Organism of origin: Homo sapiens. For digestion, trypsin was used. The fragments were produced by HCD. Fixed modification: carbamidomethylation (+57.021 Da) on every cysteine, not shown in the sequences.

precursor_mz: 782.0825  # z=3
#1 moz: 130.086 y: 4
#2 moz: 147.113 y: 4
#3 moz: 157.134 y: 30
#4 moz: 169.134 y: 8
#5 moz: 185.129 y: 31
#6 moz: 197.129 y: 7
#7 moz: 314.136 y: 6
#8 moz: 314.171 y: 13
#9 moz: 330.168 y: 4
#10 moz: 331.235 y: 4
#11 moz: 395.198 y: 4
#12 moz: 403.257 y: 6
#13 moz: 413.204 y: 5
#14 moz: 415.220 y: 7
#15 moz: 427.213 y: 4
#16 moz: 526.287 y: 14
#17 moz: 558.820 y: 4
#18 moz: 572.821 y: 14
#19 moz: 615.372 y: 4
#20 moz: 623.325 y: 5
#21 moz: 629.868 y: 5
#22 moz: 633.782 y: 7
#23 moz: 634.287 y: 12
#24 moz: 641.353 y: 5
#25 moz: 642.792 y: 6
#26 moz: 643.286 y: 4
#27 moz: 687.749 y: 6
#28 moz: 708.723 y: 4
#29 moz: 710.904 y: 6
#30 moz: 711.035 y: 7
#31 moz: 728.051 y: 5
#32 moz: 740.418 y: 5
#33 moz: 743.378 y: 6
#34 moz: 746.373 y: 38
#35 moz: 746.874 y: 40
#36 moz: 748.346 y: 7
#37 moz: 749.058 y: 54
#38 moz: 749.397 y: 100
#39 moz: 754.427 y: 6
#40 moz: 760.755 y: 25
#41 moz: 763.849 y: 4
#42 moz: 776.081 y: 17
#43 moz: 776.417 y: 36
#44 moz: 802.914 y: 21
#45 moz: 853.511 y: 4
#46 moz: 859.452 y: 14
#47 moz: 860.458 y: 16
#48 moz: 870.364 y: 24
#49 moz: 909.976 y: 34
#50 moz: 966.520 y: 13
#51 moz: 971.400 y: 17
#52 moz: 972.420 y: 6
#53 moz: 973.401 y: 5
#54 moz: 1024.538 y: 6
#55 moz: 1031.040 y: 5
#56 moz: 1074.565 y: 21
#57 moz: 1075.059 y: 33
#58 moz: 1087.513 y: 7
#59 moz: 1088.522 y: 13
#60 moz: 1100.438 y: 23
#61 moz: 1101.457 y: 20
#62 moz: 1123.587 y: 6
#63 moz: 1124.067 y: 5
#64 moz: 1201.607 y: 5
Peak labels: y1-NH3+ = 130.086, y1+ = 147.113, a2+ = 169.134, b2+ = 197.129, internal PTD = 314.136, internal TDL = 330.168, y3+ = 331.235, b4-H2O+ = 395.198, b4+ = 413.204, b5+ = 526.287, b11++ = 572.821, internal PTDLTL = 641.353, b13++ = 710.904, b7+ = 740.418, y13++ = 746.373, y13++ M+1 = 746.874, y20+++ = 749.058, y20+++ M+1 = 749.397, prec-H2O+++ = 776.081, b14++ = 776.417, y14++ = 802.914, b8+ = 853.511, y15++ = 859.452, y8-CH4SO+ = 860.458, y16++ = 909.976, y17++ = 966.520, y19++ = 1074.565, y19++ M+1 = 1075.059, y9+ = 1087.513
Peptide: VPTDLTLLPGHLYMM[Oxidation]SEVLAK
Assignment confidence: 70%
Alternative assignments: VPTDLTLLPGHLYM[Oxidation]MSEVLAK (confidence 30%)
Source protein: Signal-transducing adaptor protein 2 (STAP2, Q9UGK3)
Position in protein: 121-141
Species: Homo sapiens